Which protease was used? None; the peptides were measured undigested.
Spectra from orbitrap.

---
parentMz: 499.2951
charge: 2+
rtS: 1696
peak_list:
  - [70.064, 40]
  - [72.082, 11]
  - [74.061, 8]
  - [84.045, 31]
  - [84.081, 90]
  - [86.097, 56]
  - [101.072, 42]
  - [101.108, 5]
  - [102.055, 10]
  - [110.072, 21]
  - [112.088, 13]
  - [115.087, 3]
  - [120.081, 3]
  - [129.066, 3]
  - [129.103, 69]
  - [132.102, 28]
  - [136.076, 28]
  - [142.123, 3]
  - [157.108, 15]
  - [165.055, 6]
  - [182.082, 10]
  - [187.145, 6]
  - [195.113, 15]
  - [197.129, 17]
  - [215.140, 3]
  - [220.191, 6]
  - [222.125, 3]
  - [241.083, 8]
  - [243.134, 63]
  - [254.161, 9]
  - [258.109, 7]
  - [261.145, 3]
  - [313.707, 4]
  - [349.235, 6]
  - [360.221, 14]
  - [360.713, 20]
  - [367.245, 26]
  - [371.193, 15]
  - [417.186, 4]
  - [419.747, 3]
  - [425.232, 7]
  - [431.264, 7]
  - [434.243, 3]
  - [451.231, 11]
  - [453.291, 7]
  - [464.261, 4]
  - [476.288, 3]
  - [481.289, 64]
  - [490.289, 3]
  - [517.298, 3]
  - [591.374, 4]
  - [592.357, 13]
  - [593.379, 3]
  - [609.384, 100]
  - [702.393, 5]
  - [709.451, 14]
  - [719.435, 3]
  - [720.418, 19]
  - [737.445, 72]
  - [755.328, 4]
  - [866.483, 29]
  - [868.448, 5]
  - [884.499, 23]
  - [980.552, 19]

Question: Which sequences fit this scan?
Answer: RPLNKQEL [firm]

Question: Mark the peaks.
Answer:
- 70.064: immonium P
- 84.045: immonium E-H2O
- 84.081: immonium K-NH3
- 86.097: immonium L/I
- 101.072: immonium Q
- 101.108: immonium K
- 102.055: immonium E
- 112.088: immonium R-NH3
- 132.102: y1
- 243.134: y2-H2O
- 254.161: b2
- 258.109: int(QE)
- 261.145: y2
- 349.235: b3-H2O
- 360.221: b6-H2O^2
- 360.713: b6-NH3^2
- 367.245: b3
- 371.193: y3-H2O
- 425.232: b7-NH3^2
- 453.291: a4
- 464.261: b4-NH3
- 481.289: b4
- 490.289: precursor-H2O^2
- 517.298: y4
- 591.374: b5-H2O
- 592.357: b5-NH3
- 609.384: b5
- 709.451: a6
- 719.435: b6-H2O
- 720.418: b6-NH3
- 737.445: b6
- 866.483: b7

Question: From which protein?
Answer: Kinesin-like protein KIF2C (KIF2C, Q99661), residues 266 to 273.

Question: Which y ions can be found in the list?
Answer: y1, y2 and y4.

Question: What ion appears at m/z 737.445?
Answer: m/z 737.445 is due to b6, that is, the first 6 residues (RPLNKQ), charge 1+.

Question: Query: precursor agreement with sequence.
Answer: The expected m/z is 499.2931, making the error +4.0 ppm.